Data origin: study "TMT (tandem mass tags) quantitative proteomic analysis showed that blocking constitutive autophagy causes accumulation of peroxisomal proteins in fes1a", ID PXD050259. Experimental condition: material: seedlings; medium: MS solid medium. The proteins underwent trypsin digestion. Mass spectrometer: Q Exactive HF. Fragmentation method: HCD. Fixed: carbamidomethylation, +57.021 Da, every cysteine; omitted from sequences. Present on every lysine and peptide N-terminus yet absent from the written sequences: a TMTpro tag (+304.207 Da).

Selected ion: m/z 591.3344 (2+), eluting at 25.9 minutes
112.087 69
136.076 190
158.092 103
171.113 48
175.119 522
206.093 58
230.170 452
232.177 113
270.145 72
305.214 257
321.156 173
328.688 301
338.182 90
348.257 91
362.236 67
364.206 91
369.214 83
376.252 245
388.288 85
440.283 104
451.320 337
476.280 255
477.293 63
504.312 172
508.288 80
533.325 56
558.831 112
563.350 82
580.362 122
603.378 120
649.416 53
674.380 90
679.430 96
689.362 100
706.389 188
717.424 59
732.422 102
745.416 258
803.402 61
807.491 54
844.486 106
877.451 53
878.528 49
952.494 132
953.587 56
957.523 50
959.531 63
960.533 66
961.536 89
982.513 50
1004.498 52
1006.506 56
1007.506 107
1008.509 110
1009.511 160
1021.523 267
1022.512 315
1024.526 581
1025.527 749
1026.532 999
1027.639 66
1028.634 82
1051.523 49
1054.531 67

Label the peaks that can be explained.
175.119 (y1); 338.182 (y2); 508.288 (y4); 706.389 (y6); 362.236 (b1); 476.280 (b2); 674.380 (b4); 745.416 (b5); 844.486 (b6); 158.092 (y1-NH3); 321.156 (y2-NH3); 689.362 (y6-NH3); 803.402 (y7-NH3); 717.424 (a5); 270.145 (internal-PTA); 369.214 (internal-PTAV); 112.087 (imm. R-NH3); 136.076 (imm. Y); 305.214 (tag ion)

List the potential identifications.
- GNPTAVYR 99%

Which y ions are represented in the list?
y1, y2, y4 and y6.